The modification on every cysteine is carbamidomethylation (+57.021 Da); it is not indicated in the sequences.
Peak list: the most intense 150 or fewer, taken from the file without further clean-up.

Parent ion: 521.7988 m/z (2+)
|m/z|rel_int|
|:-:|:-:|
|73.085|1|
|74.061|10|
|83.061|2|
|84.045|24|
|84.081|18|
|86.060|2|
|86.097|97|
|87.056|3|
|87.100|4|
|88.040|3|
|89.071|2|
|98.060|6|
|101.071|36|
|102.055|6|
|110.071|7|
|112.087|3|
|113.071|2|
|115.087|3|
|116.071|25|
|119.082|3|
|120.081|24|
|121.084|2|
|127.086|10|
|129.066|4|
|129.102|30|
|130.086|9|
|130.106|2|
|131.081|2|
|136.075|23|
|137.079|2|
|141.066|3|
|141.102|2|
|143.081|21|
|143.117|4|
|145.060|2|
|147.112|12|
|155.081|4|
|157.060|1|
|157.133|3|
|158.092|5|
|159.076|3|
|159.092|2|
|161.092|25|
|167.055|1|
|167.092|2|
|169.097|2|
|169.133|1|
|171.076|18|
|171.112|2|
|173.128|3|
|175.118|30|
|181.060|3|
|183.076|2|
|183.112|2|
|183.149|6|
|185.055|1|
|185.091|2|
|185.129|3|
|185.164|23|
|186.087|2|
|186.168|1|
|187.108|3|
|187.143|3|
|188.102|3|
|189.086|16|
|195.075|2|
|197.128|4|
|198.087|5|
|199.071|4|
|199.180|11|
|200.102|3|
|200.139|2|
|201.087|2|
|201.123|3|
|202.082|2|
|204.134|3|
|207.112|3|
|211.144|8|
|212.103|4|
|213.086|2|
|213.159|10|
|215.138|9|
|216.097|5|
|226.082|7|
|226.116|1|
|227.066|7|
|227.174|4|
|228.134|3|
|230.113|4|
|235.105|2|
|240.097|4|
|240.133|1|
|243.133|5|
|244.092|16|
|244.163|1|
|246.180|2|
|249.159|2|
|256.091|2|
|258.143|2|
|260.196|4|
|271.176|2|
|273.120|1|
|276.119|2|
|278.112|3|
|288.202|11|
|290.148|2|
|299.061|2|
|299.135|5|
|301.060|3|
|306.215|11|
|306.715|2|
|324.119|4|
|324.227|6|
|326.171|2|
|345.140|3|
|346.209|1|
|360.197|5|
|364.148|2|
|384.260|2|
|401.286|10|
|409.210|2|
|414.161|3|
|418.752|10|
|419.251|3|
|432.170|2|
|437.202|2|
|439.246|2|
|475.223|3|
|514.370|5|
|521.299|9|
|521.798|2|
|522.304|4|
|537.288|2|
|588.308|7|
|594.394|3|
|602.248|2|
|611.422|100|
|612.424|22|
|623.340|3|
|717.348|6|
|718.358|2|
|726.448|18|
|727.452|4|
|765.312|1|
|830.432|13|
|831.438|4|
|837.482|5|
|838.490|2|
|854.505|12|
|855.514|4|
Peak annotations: 175.118 [y1]; 288.202 [y2]; 401.286 [y3]; 514.370 [y4]; 611.422 [y5]; 306.215 [y5++]; 726.448 [y6]; 854.505 [y7]; 189.086 [b2]; 432.170 [b4]; 158.092 [y1-NH3]; 271.176 [y2-NH3]; 384.260 [y3-NH3]; 594.394 [y5-NH3]; 837.482 [y7-NH3]; 418.752 [y7-H2O++]; 171.076 [b2-H2O]; 299.135 [b3-H2O]; 414.161 [b4-H2O]; 161.092 [a2]; 521.798 [precursor++]; 183.149 [int(PL-CO)]; 185.091 [int(DP-CO)]; 199.180 [int(LL-CO)]; 211.144 [int(PL)]; 212.103 [int(TQ-H2O)]; 213.086 [int(DP)]; 216.097 [int(QD-CO)]; 227.174 [int(LL)]; 230.113 [int(TQ)]; 244.092 [int(QD)]; 324.227 [int(PLL)]; 326.171 [int(DPL)]; 345.140 [int(TQD)]; 74.061 [imm. T]; 84.045 [imm. Q-NH3]; 86.097 [imm. L/I]; 88.040 [imm. D]; 101.071 [imm. Q]; 112.087 [imm. R-NH3]; 87.100 [imm. L/I isotope]; 306.715 [y5++ isotope]; 419.251 [y7-H2O++ isotope]; 612.424 [y5 isotope]; 727.452 [y6 isotope]; 838.490 [y7-NH3 isotope]; 855.514 [y7 isotope]
Candidates: {"STQDPLLIR": 0.99}
Backbone bonds with an ion: 7 of 8
From protein: Uroporphyrinogen decarboxylase (URO-D) domain-containing protein (PTTT1_LOCUS46382, A0A8J9SEX5)
Residues: 55-63
Organism: Phaeodactylum tricornutum
Order taken from the database: S1-T2

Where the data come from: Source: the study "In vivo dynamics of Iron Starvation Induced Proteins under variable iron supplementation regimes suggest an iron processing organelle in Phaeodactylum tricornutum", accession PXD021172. Sample from Phaeodactylum tricornutum. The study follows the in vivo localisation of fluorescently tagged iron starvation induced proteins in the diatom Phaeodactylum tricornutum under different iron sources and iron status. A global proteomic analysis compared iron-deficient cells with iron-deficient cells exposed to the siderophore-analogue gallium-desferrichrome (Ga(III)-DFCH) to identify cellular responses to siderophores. Sample conditions: material: cells. Protease for the digest: trypsin. Run on Q Exactive Plus.